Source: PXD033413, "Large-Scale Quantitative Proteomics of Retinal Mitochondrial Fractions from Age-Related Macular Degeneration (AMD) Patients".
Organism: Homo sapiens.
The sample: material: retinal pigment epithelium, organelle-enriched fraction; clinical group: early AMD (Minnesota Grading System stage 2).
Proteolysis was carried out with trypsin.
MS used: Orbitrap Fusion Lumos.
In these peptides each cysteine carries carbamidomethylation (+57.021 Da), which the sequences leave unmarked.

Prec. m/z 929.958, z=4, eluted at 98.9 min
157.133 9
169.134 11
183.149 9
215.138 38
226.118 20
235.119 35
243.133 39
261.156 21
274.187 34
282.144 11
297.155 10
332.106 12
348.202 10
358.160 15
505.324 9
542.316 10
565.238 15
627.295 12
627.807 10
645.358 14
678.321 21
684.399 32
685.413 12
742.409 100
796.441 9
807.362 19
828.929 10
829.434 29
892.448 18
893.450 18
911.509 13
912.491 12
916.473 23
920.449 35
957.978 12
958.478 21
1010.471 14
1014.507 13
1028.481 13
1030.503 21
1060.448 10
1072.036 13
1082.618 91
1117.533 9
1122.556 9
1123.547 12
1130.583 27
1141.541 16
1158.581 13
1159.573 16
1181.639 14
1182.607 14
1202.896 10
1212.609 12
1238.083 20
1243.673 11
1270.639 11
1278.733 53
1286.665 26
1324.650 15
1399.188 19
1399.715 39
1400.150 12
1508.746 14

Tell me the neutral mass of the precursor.
3715.803 Da, found by subtracting 1.00728 from the m/z and multiplying the difference by 4.

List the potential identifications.
IEDSQPHIPLIDDTDLEEDAALKQNSSPPSSLNK
Confidence: 99%

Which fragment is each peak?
{"y7": 742.409, "b2": 243.133, "a2": 215.138, "int. PH": 235.119, "b8": 920.449, "y8": 829.434, "b10": 1130.583, "y12": 1286.665, "y9": 916.473, "y2": 261.156, "y18^2+ isotope": 958.478, "y10": 1030.503, "int. QP": 226.118, "b7": 807.362, "y26^2+": 1399.188, "y17^2+": 893.450, "a8": 892.448, "y11-NH3": 1141.541, "b3": 358.160, "y6": 645.358, "y11": 1158.581, "y20^2+": 1072.036, "y19^2+": 1014.507, "y18^2+": 957.978, "int. EDS": 332.106, "int. SPP": 282.144, "b11": 1243.673, "int. PHI": 348.202, "y16^2+": 828.929, "y21^2+": 1122.556}
Apparently also in the isolation window: AIPTVNHSGTFSPQAPVPTTVPVVDVR, charge 3, m/z 929.50; its peaks: y2 274.187, y6 684.399, y10 1082.618, y12 1278.733, b15 1508.746